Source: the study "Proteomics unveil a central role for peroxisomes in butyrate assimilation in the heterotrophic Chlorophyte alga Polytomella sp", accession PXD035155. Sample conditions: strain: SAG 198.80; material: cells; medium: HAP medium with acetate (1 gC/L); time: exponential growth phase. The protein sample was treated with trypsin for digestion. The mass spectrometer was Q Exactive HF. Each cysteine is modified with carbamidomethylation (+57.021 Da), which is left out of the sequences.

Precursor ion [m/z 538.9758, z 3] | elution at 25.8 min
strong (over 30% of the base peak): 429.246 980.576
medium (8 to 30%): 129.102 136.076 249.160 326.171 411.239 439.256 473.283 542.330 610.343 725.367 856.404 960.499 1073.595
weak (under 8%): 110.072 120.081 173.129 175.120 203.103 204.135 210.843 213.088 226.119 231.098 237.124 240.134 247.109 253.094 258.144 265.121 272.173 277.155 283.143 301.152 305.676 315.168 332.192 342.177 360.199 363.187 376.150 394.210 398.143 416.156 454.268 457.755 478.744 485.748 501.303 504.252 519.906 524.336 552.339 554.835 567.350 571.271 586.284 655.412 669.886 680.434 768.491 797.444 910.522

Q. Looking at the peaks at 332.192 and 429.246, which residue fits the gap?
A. The observed gap, 97.054, agrees with the residue mass of proline (P), 97.053.

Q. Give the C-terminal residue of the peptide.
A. K, that is, lysine.

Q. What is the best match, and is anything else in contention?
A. LYTEKPDLLLPQGK (0.99)

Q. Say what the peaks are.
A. 129.102 is y1-H2O, 136.076 is imm. Y, 203.103 is int TE-CO, 204.135 is y2, 213.088 is int PD, 226.119 is int PQ, 231.098 is int TE, 237.124 is int YT-CO, 240.134 is int EK-H2O, 247.109 is int YT-H2O, 249.160 is a2, 258.144 is int EK, 265.121 is int YT, 277.155 is b2, 315.168 is y3-NH3, 326.171 is int PDL, 332.192 is y3, 429.246 is y4, 439.256 is int PDLL, 454.268 is int KPDL, 542.330 is y5, 552.339 is int PDLLL, 554.835 is y10^2, 655.412 is y6, 669.886 is y12^2, 768.491 is y7, 960.499 is b8, 980.576 is y9, 1073.595 is b9